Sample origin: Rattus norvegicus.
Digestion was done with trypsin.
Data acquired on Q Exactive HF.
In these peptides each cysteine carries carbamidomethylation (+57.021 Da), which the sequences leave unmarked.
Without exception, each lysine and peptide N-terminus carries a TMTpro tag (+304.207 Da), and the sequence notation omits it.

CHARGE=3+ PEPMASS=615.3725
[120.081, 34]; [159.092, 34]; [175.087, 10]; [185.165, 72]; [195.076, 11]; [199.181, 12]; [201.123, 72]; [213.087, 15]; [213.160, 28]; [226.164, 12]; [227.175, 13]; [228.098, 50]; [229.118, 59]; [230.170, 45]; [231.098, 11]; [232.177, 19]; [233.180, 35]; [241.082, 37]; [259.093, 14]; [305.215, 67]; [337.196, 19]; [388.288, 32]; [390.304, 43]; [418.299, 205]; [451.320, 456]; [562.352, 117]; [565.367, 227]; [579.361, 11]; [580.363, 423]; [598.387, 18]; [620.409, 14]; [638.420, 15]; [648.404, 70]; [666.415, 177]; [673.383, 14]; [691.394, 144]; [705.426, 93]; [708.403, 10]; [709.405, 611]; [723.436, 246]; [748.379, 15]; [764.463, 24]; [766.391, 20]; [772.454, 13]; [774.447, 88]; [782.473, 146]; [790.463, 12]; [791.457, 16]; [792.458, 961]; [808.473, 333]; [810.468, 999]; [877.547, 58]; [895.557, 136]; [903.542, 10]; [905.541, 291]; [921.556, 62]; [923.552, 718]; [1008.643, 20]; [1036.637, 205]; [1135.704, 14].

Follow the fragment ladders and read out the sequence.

The uncharged mass of the precursor at m/z 615.3725 (3+) is 1843.096 Da.

The y-ion series, read from the C-terminus, with a start of 19.018 (water plus a proton):
y1 451.320: +432.302 = K(+304.21)
y2 580.363: +129.043 = E
y3 709.405: +129.042 = E
y4 808.473: +99.068 = V
y5 921.556: +113.083 = L/I
Last y ion to MH+: 922.55 = a stretch of undetermined residues

b ladder, starting at 1.007 for a proton, read from the N-terminus:
b1 418.299: +417.292 = L/I with the terminal +304.21
b2 565.367: +147.068 = F
b3 666.415: +101.048 = T
b4 723.436: +57.021 = G
b5 810.468: +87.032 = S
b6 923.552: +113.084 = L/I
b7 1036.637: +113.085 = L/I
b8 1135.704: +99.067 = V
Delta mass, final b ion to full peptide (MH+ minus water): 690.39 = a stretch of undetermined residues

IFTGSLLVEEK matches; calculated mass 1843.095 Da. The ladders do not distinguish L from I.

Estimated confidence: firm, 99%
Explained peaks: 120.081: imm F | 185.165: int. LV-CO | 199.181: int. LL-CO | 201.123: int. SL | 213.160: int. LV | 226.164: y1++ | 227.175: int. LL | 229.118: int. VE | 231.098: int. EE-CO | 241.082: int. EE-H2O | 259.093: int. EE | 305.215: cleaved tag | 390.304: a1+ | 418.299: b1+ | 451.320: y1+ | 562.352: y2-H2O+ | 565.367: b2+ | 580.363: y2+ | 638.420: a3+ | 648.404: b3-H2O+ | 666.415: b3+ | 691.394: y3-H2O+ | 705.426: b4-H2O+ | 709.405: y3+ | 723.436: b4+ | 782.473: a5+ | 790.463: y4-H2O+ | 792.458: b5-H2O+ | 808.473: y4+ | 810.468: b5+ | 895.557: a6+ | 903.542: y5-H2O+ | 905.541: b6-H2O+ | 921.556: y5+ | 923.552: b6+ | 1008.643: a7+ | 1036.637: b7+ | 1135.704: b8+